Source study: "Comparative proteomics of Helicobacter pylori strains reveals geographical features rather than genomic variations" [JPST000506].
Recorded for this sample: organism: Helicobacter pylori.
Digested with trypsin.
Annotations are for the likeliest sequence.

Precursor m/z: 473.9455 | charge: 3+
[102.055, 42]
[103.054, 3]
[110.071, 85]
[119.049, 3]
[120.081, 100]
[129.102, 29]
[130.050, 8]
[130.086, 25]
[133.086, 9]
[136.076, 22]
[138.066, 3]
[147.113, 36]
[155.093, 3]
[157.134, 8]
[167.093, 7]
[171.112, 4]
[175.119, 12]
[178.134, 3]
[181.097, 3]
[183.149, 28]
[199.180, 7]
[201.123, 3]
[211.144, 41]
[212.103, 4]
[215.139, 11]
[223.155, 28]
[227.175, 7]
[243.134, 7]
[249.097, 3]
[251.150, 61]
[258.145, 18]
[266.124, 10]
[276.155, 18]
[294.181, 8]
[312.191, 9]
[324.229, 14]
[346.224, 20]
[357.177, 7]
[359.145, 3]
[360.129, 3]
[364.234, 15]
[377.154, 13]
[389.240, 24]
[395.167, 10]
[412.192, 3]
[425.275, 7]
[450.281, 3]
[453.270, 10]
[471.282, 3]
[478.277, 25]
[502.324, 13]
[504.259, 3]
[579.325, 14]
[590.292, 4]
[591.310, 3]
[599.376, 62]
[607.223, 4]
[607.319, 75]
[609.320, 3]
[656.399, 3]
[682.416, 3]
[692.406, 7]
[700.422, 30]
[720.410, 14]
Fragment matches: {"147.113": "y(1)", "276.155": "y(2)", "389.240": "y(3)", "502.324": "y(4)", "599.376": "y(5)", "700.422": "y(6)", "251.150": "b(2)", "364.234": "b(3)", "478.277": "b(4)", "607.319": "b(5)", "720.410": "b(6)", "129.102": "y(1)-H2O", "130.086": "y(1)-NH3", "258.145": "y(2)-H2O", "682.416": "y(6)-H2O", "346.224": "b(3)-H2O", "590.292": "b(5)-NH3", "223.155": "a(2)", "450.281": "a(4)", "579.325": "a(5)", "692.406": "a(6)", "183.149": "internal PL-CO", "199.180": "internal LL-CO", "211.144": "internal PL", "215.139": "internal LT", "227.175": "internal LL", "243.134": "internal EL", "294.181": "internal LTP-H2O", "312.191": "internal LTP", "324.229": "internal PLL", "357.177": "internal LNE", "425.275": "internal LTPL", "453.270": "internal PLLE", "102.055": "imm E", "110.071": "imm H"}
Best hit: HLLNELTPLLEK - near certain
Modified residues: none; Elemental formula: C65H110N16O19; Theoretical neutral mass: 1418.8133 Da; Error: +1.0 ppm; Explained intensity: 76%; Cleavages seen: 10 of 11; Observed mass: 1418.815 Da; Order not shown by the fragments: H1-L2